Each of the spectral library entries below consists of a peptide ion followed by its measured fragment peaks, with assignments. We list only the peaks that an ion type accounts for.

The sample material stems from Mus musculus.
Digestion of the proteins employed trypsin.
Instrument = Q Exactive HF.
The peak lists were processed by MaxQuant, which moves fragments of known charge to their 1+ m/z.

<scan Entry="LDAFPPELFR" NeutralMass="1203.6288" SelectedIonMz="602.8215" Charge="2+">
<mz>158.092 175.119 191.118 201.124 219.113 229.118 300.155 331.187 435.273 661.366 758.419 905.489 976.523</mz>
<y>20 63 70 33 64 258 262 22 30 103 1000 30 57</y>
<label>"y1-NH3" "y1" "int. AF-CO" "a2" "int. AF" "b2" "b3" "y5 2+" "y3" "y5" "y6" "y7" "y8"</label>
</scan>
P(correct): 99%